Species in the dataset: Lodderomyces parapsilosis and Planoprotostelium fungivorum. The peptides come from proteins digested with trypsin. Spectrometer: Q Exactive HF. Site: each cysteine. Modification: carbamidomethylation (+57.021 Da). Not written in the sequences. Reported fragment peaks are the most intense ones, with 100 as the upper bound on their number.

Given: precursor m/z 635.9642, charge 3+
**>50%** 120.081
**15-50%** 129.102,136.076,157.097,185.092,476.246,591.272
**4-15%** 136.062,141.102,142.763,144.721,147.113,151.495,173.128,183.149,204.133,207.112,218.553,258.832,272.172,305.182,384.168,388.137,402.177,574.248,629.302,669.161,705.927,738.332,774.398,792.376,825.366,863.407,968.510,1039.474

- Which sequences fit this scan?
  YTHINYAFASFDGNTGK (99%)

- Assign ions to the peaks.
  [(120.081, "imm F"), (129.102, "y1-H2O"), (136.076, "imm Y"), (147.113, "y1"), (204.133, "y2"), (305.182, "y3"), (384.168, "b3-H2O"), (402.177, "b3"), (476.246, "y5"), (574.248, "y6-NH3"), (591.272, "y6"), (629.302, "b5"), (738.332, "y7"), (792.376, "b6"), (825.366, "y8"), (863.407, "b7")]

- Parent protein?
  Endochitinase-like (PROFUN_04378, A0A2P6NHT2, Planoprotostelium fungivorum), residues 320 to 336.

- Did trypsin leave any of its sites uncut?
  There are none.